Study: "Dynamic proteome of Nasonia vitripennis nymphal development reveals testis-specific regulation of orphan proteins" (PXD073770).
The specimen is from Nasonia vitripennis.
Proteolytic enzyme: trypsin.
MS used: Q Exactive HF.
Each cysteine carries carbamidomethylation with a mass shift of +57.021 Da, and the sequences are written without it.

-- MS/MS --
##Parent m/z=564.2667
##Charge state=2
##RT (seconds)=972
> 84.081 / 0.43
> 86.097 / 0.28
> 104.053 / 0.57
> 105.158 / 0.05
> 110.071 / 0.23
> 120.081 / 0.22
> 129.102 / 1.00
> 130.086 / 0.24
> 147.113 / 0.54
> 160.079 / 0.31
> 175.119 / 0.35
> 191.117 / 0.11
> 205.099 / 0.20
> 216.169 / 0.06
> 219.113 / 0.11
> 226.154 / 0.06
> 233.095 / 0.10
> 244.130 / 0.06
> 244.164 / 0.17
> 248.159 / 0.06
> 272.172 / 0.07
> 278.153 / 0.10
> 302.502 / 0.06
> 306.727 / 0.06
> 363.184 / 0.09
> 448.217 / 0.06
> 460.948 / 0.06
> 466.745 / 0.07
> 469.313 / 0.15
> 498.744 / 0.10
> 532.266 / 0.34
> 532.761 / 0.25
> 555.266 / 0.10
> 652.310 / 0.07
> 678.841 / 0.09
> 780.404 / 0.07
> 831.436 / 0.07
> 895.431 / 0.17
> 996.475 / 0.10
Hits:
* MTDKNM[Oxidation]LMK: probable
* MTDKNMLM[Oxidation]K: outside chance
Mods: oxidation on M6
Error: +0.3 ppm
Cleavages seen: 6 of 8
Organism: Nasonia vitripennis
Precursor neutral mass: 1126.519 Da
Order taken from the database: N5-L7
Fragment annotation (best match):
| m/z | ion |
|---|---|
| 147.11 | y1 |
| 278.15 | y2 |
| 652.31 | y5 |
| 780.40 | y6 |
| 895.43 | y7 |
| 448.22 | y7(2+) |
| 996.48 | y8 |
| 498.74 | y8(2+) |
| 233.10 | b2 |
| 129.10 | y1-H2O |
| 130.09 | y1-NH3 |
| 831.44 | y7-CH4SO |
| 466.75 | y8-CH4SO(2+) |
| 205.10 | a2 |
| 532.27 | prec-CH4SO(2+) |
| 555.27 | prec-H2O(2+) |
| 84.08 | imm. K-NH3 |
| 86.10 | imm. L/I |
| 104.05 | imm. M |